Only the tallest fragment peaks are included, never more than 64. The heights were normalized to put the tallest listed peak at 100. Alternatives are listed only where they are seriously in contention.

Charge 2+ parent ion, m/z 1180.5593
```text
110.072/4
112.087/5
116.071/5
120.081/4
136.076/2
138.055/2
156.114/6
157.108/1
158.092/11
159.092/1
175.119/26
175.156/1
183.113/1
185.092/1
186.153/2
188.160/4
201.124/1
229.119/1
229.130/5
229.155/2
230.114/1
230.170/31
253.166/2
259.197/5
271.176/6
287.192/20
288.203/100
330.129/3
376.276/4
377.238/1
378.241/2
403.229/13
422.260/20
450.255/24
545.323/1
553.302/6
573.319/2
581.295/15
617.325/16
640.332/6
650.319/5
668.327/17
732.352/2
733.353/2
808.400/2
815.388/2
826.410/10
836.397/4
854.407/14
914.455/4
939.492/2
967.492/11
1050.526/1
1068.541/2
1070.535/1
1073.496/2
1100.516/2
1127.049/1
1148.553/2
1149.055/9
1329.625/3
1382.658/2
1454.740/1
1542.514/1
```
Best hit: (+229.16)-GYMSWITQGEVM(+15.99)DVDDLR [99%]
Modifications: a TMT 6/10/11-plex tag on the N-terminus and oxidation on M12
Calculated monoisotopic mass: 2359.1027 Da
Mass error: +0.6 ppm
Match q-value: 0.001
From protein: Voltage-dependent L-type calcium channel subunit alpha-1S (Cacna1s, Q02789)
Organism: Mus musculus
Neutral mass: 2359.104 Da
Stretches of unproven order: Q8-E10, V11-M12, V14-D15
Peak identities: y1 at 175.119, y2 at 288.203, y3 at 403.229, y5 at 617.325, y6 at 732.352, b1 at 287.192, b2 at 450.255, b3 at 581.295, b4 at 668.327, b5 at 854.407, b6 at 967.492, b7 at 1068.541, b10 at 1382.658, y1-H2O at 157.108, y1-NH3 at 158.092, y2-NH3 at 271.176, y7-CH4SO at 815.388, y8-CH4SO at 914.455, y10-CH4SO at 1100.516, y12-CH4SO at 1329.625, b4-H2O at 650.319, b5-H2O at 836.397, b7-H2O at 1050.526, a1 at 259.197, a2 at 422.260, a3 at 553.302, a4 at 640.332, a5 at 826.410, a6 at 939.492, parent-CH4SO++ at 1148.553, EV-CO internal at 201.124, EV internal at 229.119, TQ internal at 230.114, DVD internal at 330.129, R-NH3 immonium at 112.087, Y immonium at 136.076, W immonium at 159.092, intact tag at 230.170

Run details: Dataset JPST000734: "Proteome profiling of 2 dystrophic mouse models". Sample source (organism): Mus musculus. Recorded for this sample: strain: C57BL/6 background; material: tibialis anterior muscle; health: mixed: healthy and Duchenne muscular dystrophy models; multiplexed genotypes: wild type, mdx, mdx52 (3 mice each); fraction: IEF fraction 09. The enzyme used for digestion was trypsin. The peptide ions were fragmented by HCD; the mass spectrometer was Q Exactive.